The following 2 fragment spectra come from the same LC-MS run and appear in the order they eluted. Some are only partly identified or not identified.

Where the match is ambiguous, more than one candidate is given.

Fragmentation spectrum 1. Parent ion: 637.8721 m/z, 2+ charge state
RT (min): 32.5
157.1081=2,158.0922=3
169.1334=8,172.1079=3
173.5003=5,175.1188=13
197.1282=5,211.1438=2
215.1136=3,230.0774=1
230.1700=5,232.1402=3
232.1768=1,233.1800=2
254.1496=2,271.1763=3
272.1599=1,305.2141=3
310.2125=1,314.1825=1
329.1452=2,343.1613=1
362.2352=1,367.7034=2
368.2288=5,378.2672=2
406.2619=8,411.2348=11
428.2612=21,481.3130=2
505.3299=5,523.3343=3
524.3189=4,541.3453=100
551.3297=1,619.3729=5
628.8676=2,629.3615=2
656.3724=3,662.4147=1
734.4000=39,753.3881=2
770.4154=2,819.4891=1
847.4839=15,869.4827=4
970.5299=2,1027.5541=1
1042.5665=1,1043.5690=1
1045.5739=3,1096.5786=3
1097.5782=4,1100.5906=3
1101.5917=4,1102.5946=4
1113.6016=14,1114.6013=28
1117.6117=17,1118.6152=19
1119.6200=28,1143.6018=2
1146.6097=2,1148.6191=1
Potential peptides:
1. (tmtpro)-SEGGVLVPGR - less likely, 25%
2. (tmtpro)-SEGGVLPVGR - less likely, 5%
The peaks leave doubt about the order of one residue pair.
Neutral mass: 1273.730 Da
Peak identities for the first candidate:
mz,ion
541.3453,y5
734.4000,b5
428.2612,y4
847.4839,b6
175.1188,y1
411.2348,y4-NH3
169.1334,VP-CO internal
197.1282,VP internal
524.3189,y5-NH3
271.1763,y5 2+
232.1402,y2
158.0922,y1-NH3
305.2141,intact tag
215.1136,y2-NH3
628.8676,precursor-H2O 2+
254.1496,VPG internal
629.3615,precursor-NH3 2+
157.1081,y1-H2O
310.2125,LVP internal
819.4891,a6
343.1613,EGGV internal

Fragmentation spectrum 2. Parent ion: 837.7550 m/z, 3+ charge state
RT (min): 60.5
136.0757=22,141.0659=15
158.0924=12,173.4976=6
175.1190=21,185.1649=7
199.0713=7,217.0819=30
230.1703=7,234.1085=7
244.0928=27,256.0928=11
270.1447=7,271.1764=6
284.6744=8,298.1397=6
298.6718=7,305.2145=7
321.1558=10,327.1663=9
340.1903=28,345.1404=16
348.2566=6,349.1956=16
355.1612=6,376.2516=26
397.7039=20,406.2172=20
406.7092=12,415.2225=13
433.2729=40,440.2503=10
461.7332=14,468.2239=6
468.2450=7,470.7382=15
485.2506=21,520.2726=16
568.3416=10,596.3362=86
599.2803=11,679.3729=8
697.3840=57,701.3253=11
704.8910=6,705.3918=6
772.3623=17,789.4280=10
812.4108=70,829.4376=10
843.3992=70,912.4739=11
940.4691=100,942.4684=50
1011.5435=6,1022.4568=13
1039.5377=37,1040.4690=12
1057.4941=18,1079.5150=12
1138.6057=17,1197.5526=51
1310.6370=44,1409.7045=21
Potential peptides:
1. (tmtpro)-SFGTDFVILEDSIC(cam)YERR - about even, 60%
Neutral mass: 2510.243 Da
Peak identities:
mz,ion
596.3362,b3
812.4108,b5
697.3840,b4
136.0757,immonium Y
175.1190,y1
158.0924,y1-NH3
568.3416,a3
679.3729,b4-H2O
305.2145,intact tag

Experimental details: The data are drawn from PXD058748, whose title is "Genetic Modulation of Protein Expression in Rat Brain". Organism of origin: Rattus norvegicus. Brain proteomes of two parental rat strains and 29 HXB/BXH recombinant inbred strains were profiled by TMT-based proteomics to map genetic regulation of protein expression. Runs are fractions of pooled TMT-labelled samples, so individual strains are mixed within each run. Protein cleavage by trypsin. Spectra were acquired by HCD fragmentation; the instrument was Orbitrap Fusion.